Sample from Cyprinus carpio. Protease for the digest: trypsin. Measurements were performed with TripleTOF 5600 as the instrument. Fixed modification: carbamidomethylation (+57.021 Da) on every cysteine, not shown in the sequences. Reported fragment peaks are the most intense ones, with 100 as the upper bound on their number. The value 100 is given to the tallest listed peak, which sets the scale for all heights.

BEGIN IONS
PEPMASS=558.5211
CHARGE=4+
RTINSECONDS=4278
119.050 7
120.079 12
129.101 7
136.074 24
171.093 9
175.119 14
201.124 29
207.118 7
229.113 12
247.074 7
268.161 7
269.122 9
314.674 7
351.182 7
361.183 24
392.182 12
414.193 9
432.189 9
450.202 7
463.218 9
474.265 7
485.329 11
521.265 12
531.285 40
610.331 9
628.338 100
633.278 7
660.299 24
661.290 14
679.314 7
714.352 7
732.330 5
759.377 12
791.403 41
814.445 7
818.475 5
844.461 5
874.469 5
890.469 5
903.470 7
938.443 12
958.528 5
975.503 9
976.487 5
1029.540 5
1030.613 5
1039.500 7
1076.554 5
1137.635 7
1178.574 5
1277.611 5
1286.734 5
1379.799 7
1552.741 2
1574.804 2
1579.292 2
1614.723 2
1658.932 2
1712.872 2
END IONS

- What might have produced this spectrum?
  * DLYANTVLSGGTTM[Oxidation]YPGIADR - firm, 99%

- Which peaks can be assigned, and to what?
  y1 175.119
y3 361.183
y4 474.265
y5 531.285
y6 628.338
y6^2 314.674
y7 791.403
y8 938.443
y9 1039.500
b3 392.182
b4 463.218
b8 890.469
y6-H2O 610.331
y13-CH4SO 1277.611
b6-H2O 660.299
b6-NH3 661.290
b7-H2O 759.377
a2 201.124
internal-YANT 450.202
Imm-Y 136.074